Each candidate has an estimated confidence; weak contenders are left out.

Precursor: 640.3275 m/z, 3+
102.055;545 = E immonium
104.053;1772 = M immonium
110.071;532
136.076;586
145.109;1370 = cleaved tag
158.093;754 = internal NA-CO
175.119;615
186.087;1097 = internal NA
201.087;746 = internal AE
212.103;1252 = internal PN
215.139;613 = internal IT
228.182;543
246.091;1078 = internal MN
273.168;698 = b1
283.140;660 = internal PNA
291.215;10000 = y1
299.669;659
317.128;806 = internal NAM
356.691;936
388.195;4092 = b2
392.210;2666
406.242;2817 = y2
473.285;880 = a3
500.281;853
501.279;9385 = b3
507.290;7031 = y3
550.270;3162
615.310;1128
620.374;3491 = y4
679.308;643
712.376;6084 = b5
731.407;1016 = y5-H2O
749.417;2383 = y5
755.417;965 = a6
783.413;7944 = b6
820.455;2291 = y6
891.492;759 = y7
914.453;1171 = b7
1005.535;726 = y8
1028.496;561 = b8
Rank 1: [+144.1021]-QDLPNAMNAAEITDK[+144.1021]
Estimated confidence: firm, 99%
Modifications: an iTRAQ 4-plex tag on the N-terminus and an iTRAQ 4-plex tag on K15
Theoretical neutral mass: 1917.9710 Da
Error: -5.4 ppm
Explained intensity: 86%
Order not fixed by the main ion series: P4-N5

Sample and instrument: This sample is of Mus musculus origin. Sample conditions: material: sperm; itraq mix: Cmtm4 knockout and wild type. Enzymatic digestion was performed using trypsin. The measurements were made on Q Exactive.